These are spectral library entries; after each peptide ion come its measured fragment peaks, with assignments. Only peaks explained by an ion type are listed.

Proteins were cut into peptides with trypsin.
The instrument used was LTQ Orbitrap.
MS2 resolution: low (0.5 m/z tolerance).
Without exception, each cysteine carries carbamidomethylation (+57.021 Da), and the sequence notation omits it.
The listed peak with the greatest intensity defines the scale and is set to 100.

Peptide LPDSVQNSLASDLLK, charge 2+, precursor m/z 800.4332
326.3 15 b3
373.3 10 y3
484.4 11 a5
488.4 10 y4
512.4 11 b5
575.3 24 y5
640.4 27 b6
646.4 47 y6
647.4 18 y6 iso1
744.2 66 y14 2+
754.4 18 b7
759.5 12 y7
791.4 84 precursor-H2O 2+
792.3 100 precursor-NH3 2+
846.5 32 y8
847.5 9 y8 iso1
937.5 17 b9-NH3
938.4 10 b9-NH3 iso1
960.8 48 y9
961.8 18 y9 iso1
1008.7 9 b10-NH3
1025.6 11 b10
1071.6 12 y10-NH3
1088.7 52 y10
1089.6 15 y10 iso1
1187.6 10 y11
1227.7 32 b12
1228.6 10 b12 iso1
1274.7 15 y12
1275.7 9 y12 iso1
1389.7 15 y13
1453.8 11 b14
1454.9 11 b14 iso1
Probability correct: 99%

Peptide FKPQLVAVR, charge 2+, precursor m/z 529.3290
276.2 21 b2
392.0 17 y7 2+
444.5 3 y4
456.0 3 y8 2+
520.2 19 precursor-H2O 2+
557.4 4 y5
782.6 100 y7
783.5 29 y7 iso1
Probability correct: 99%

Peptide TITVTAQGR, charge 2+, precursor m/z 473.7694
175.1 9 y1
187.2 17 a2
215.1 17 b2 or y2-NH3
232.3 5 y2
360.3 5 y3
397.2 8 b4-H2O
415.3 4 b4
431.3 11 y4
464.8 94 precursor-H2O 2+
498.4 2 b5-H2O
516.4 5 b5
532.3 18 y5
587.4 4 b6
631.3 10 y6
732.5 100 y7
733.4 4 y7 iso1
Probability correct: 99%

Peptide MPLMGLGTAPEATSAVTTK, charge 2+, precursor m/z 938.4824
342.3 3 b3
349.2 7 y3
448.4 3 y4
512.4 7 b5-H2O
606.5 4 y6
625.5 2 b6-H2O
643.4 20 b6
644.4 8 b6 iso1
700.5 7 b7
701.5 2 b7 iso1
707.6 3 y7
768.1 5 y16 2+
778.6 4 y8
783.5 15 b8-H2O
784.5 4 b8-H2O iso1
801.5 9 b8
802.4 3 b8 iso1
824.7 8 y17 2+
844.5 3 a9
854.5 39 b9-H2O
855.4 12 b9-H2O iso1
872.6 37 b9
873.6 14 b9 iso1
929.4 56 precursor-H2O 2+
986.7 3 y10-H2O
1004.5 100 y10
1005.6 37 y10 iso1
1075.7 34 y11
1076.6 15 y11 iso1
1176.6 19 y12
1177.8 9 y12 iso1
1233.6 42 y13
1234.8 19 y13 iso1
1346.8 4 y14
1347.9 3 y14 iso1
1403.9 17 y15
1404.7 6 y15 iso1
1527.9 7 b16
1528.8 5 b16 iso1
1534.8 3 y16
Probability correct: 99%